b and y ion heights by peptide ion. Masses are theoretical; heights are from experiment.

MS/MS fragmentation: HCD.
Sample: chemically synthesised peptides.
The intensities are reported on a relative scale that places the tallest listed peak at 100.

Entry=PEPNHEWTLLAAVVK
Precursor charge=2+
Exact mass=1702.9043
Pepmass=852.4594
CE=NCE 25
m/z (Th)  Height (%)  Annotation
147.11  3  y1
227.10  4  b2
246.18  5  y2
345.25  3  y3
416.29  2  y4
438.20  2  b4
487.32  2  y5
552.76  1  b9(2+)
575.26  3  b5
600.41  2  y6
609.30  2  b10(2+)
633.86  3  y11(2+)
644.82  6  b11(2+)
680.34  14  b12(2+)
704.30  5  b6
713.49  1  y7
729.87  7  b13(2+)
739.41  100  y13(2+)
779.41  3  b14(2+)
803.93  4  y14(2+)
814.54  3  y8
890.38  2  b7
1000.62  6  y9
1104.51  1  b9
1129.66  5  y10
1217.59  2  b10
1266.72  3  y11
1288.63  2  b11
1359.67  2  b12
1458.74  2  b13
1477.82  2  y13
1557.81  1  b14

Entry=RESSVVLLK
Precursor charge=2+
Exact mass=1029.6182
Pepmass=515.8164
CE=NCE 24
m/z (Th)  Height (%)  Annotation
147.11  47  y1
260.20  38  y2
329.68  8  b6(2+)
373.28  9  y3
386.22  25  b7(2+)
442.76  10  b8(2+)
559.28  10  b5
658.35  49  b6
771.44  100  b7
884.52  75  b8

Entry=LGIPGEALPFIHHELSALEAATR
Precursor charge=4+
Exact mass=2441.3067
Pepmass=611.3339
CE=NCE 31
m/z (Th)  Height (%)  Annotation
171.11  6  b2
175.12  5  y1
209.62  1  y4(2+)
276.17  5  y2
284.20  6  b3
330.69  3  y6(2+)
347.20  11  y3
381.25  1  b4
418.24  33  y4
547.28  34  y5
564.63  5  y15(3+)
567.31  2  b6
599.31  10  y11(2+)
602.33  1  y16(3+)
638.35  12  b7
660.37  9  y6
667.84  14  y12(2+)
720.38  48  y20(3+)
724.39  6  y13(2+)
731.40  6  y7
797.92  8  y14(2+)
818.44  10  y8
846.45  100  y15(2+)
891.98  4  b17(2+)
902.99  12  y16(2+)
931.52  9  y9
938.51  13  y17(2+)
1003.03  7  y18(2+)
1031.54  20  y19(2+)
1060.56  9  y10
1080.07  2  y20(2+)
1197.62  11  y11
1334.68  3  y12

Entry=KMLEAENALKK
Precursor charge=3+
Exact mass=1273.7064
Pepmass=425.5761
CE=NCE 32
m/z (Th)  Height (%)  Annotation
147.11  100  y1
260.14  11  b2
275.21  40  y2
373.23  15  b3
388.29  18  y3
459.33  34  y4
502.27  23  b4
508.29  10  y9(2+)
573.37  26  y5
702.41  10  y6
773.45  21  y7
902.49  20  y8

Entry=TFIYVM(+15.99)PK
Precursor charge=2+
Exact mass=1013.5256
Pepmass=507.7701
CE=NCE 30
m/z (Th)  Height (%)  Annotation
147.11  100  y1
244.17  39  y2
249.12  83  b2
391.20  19  y3
490.27  44  y4
653.33  73  y5
766.42  93  y6

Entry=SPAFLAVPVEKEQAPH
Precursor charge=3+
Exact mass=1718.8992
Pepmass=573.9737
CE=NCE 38
m/z (Th)  Height (%)  Annotation
156.08  85  y1
185.09  100  b2
253.13  86  y2
256.13  88  b3
324.17  13  y3
355.19  5  y6(2+)
403.20  7  b4
419.71  3  y7(2+)
452.23  7  y4
469.24  5  y8(2+)
516.28  5  b5
517.77  57  y9(2+)
567.30  5  y10(2+)
570.33  1  b11(2+)
581.27  9  y5
587.32  8  b6
602.82  1  y11(2+)
659.36  1  y12(2+)
686.39  4  b7
709.36  10  y6
732.90  1  y13(2+)
768.41  1  y14(2+)
838.41  12  y7
937.47  6  y8
1034.53  33  y9
1133.59  2  y10
1204.63  2  y11

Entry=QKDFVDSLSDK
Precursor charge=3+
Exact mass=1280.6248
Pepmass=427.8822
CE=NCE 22
m/z (Th)  Height (%)  Annotation
147.11  14  y1
231.63  2  y4(2+)
257.16  1  b2
262.14  4  y2
275.15  6  y5(2+)
309.67  11  b5(2+)
332.66  9  y6(2+)
349.17  47  y3
367.18  10  b6(2+)
372.19  1  b3
382.20  2  y7(2+)
410.70  2  b7(2+)
462.26  25  y4
467.24  2  b8(2+)
519.26  18  b4
549.29  44  y5
568.27  1  b10(2+)
577.29  5  y10(2+)
618.32  4  b5
664.31  100  y6
733.35  3  b6
763.38  4  y7
820.38  3  b7
910.45  1  y8
1025.48  1  y9

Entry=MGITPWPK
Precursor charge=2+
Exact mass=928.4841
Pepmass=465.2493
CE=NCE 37
m/z (Th)  Height (%)  Annotation
147.11  13  y1
189.07  19  b2
244.17  100  y2
264.15  2  y4(2+)
302.15  4  b3
371.22  1  y6(2+)
403.20  1  b4
430.24  15  y3
527.30  35  y4
628.35  17  y5
741.43  3  y6
798.45  23  y7

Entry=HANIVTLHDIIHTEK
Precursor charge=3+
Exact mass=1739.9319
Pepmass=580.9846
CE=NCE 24
m/z (Th)  Height (%)  Annotation
147.11  28  y1
209.10  69  b2
276.16  16  y2
318.68  11  b6(2+)
377.20  26  y3
436.23  14  b4
443.75  66  b8(2+)
496.76  100  y8(2+)
501.26  63  b9(2+)
514.26  22  y4
535.30  14  b5
553.30  31  y9(2+)
557.80  51  b10(2+)
603.83  14  y10(2+)
614.35  18  b11(2+)
627.35  21  y5
636.35  12  b6
653.36  14  y11(2+)
682.88  18  b12(2+)
709.90  10  y12(2+)
733.40  47  b13(2+)
740.43  19  y6
749.43  45  b7
766.93  99  y13(2+)
797.92  28  b14(2+)
802.44  87  y14(2+)
855.46  67  y7
992.52  32  y8